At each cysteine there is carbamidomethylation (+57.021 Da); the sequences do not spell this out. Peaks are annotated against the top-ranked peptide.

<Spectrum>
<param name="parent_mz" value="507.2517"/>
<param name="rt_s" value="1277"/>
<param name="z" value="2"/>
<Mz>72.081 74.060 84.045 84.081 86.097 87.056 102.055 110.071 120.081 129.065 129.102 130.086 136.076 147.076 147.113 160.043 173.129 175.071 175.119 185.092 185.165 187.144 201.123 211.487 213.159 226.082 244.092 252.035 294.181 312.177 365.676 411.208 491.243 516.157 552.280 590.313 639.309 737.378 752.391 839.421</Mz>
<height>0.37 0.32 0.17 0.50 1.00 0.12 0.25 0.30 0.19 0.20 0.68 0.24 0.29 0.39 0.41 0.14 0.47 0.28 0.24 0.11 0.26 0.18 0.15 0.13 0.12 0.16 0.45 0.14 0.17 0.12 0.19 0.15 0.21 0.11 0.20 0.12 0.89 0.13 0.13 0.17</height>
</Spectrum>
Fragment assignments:
* 147.113 = y1
* 294.181 = y2
* 552.280 = y5
* 639.309 = y6
* 752.391 = y7
* 839.421 = y8
* 175.071 = b2
* 129.102 = y1-H2O
* 130.086 = y1-NH3
* 411.208 = y8-H2O++
* 244.092 = b3-H2O
* 147.076 = a2
* 173.129 = internal SI-CO
* 201.123 = internal SI
* 84.081 = K-NH3 immonium
* 86.097 = L/I immonium
* 87.056 = N immonium
* 120.081 = F immonium
Likeliest peptide: SSSISGSNFK
Est. probability: 0.99
Other candidates: none found
Formula: C42H68N12O17; Theoretical neutral mass: 1012.4825 Da; Precursor error: +6.2 ppm; Cleavages seen: 6 of 9; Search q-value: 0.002; Measured neutral mass: 1012.489 Da; Residues the ladder does not order: G6-N8

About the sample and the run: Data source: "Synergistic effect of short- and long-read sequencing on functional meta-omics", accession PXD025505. enzyme=trypsin. The experiment used Q Exactive HF as its mass spectrometer.